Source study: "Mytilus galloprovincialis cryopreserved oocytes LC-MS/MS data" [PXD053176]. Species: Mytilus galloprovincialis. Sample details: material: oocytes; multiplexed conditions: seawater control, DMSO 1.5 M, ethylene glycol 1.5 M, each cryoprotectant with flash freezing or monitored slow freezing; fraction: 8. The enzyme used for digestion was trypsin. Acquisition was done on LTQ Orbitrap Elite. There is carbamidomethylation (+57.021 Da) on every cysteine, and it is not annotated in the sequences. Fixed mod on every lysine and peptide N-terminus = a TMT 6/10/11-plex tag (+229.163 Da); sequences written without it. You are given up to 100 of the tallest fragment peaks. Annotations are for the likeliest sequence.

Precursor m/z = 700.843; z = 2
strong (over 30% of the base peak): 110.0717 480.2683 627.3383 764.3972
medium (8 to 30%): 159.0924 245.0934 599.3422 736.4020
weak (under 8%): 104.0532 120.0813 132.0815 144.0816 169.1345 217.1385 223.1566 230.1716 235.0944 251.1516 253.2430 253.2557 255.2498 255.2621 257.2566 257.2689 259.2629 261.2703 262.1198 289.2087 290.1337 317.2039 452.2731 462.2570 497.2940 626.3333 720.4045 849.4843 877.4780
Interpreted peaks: 262.1198 [y2 +WG] | 317.2039 [b1 +S] | 480.2683 [b2 +Y] | 627.3383 [b3 +F] | 764.3972 [b4 +H] | 877.4780 [b5 +L] | 462.2570 [b2-H2O] | 289.2087 [a1] | 452.2731 [a2] | 599.3422 [a3] | 736.4020 [a4] | 849.4843 [a5] | 223.1566 [int HL-CO] | 251.1516 [int HL] | 104.0532 [imm(M)] | 110.0717 [imm(H)] | 120.0813 [imm(F)] | 159.0924 [imm(W)] | 230.1716 [whole tag]
Proposed sequence: SYFHLMMWG - secure
Mods: only the fixed ones | Molecular formula: C64[13C]4H94N13[15N]O14S2 | Theoretical neutral mass: 1399.6620 Da | Cleavages seen: 6 of 8 | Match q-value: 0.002 | Protein: Uncharacterized protein (MGAL_10B060635, A0A8B6GB76) | Location: 420-428